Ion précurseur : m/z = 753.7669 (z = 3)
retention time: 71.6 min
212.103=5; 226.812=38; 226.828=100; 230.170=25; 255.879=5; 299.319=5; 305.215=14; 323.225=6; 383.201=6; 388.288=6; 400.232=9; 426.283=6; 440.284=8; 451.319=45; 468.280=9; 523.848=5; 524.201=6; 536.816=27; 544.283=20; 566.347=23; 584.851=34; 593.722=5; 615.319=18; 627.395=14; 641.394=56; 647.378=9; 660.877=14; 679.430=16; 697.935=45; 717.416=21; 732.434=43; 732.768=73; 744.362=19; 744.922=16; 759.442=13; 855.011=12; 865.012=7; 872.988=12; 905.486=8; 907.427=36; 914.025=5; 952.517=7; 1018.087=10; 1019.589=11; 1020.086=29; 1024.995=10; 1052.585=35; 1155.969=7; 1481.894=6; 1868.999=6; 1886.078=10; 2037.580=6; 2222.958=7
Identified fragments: y1 451.319, y2 566.347, y3 679.430, b1 468.280, b4++ 536.816, b6++ 660.877, b7++ 717.416, a1 440.284, parent-CH4SO+++ 732.434, cleaved tag 305.215, parent-CH4SO+++ M+1 732.768
Best candidate: [+304.2071]-YGK[+304.2071]DTFLM[+15.9949]IDK[+304.2071] - 99%
Formula: C85[13C]21H170N16[15N]6O28S
Mass error: -0.6 ppm
Bonds covered: 7 of 10
Precursor neutral mass: 2258.279 Da
Looks chimeric with: [+304.2071]-K[+304.2071]NPYGIILSGGPNSVYEAGSPQR/4 at m/z 753.92, with y3 400.232, y5 544.283, y6 615.319, y7 744.362, y8 907.427

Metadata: The digesting enzyme was trypsin. Spectra were acquired on Orbitrap Fusion Lumos.